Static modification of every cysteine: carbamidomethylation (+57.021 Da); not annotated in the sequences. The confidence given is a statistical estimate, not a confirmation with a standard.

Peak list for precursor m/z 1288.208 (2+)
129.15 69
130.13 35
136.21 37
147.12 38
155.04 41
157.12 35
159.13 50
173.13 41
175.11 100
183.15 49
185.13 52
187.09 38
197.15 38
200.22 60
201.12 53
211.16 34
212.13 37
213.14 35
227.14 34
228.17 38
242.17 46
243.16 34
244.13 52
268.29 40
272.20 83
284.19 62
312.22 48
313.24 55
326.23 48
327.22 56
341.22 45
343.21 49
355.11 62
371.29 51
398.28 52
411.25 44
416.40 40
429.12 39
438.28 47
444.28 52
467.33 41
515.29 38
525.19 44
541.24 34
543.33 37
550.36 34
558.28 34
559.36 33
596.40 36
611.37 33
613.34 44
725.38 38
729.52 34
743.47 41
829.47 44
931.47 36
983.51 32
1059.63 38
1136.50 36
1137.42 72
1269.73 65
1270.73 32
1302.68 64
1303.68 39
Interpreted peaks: 175.11 -> y1 | 272.20 -> y2 | 1269.73 -> y13 | 284.19 -> b3 | 355.11 -> b4 | 185.13 -> b2 | 444.28 -> y4 | 343.21 -> y3 | 1059.63 -> y11 | 543.33 -> y5 | 931.47 -> y9 | 157.12 -> a2 or y1-H2O | 611.37 -> b7 | 983.51 -> b11 | 1270.73 -> y13 isotope
Rank 1: ALVAAQGGDLSLPLPIGAASETVTAPR, probability 0.99
Modifications: none
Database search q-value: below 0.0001
Source protein: Pyrimidine-nucleoside phosphorylase (MSMEG_1675, A0QT13)
Position in protein: 295-321
Taxon: Mycolicibacterium smegmatis
Precursor neutral mass: 2574.401 Da

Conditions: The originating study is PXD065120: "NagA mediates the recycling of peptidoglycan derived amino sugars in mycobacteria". The biological source of the sample is Mycolicibacterium smegmatis. Cleaved with trypsin. Instrument: Orbitrap Fusion. Fragment m/z values are accurate only to about 0.5.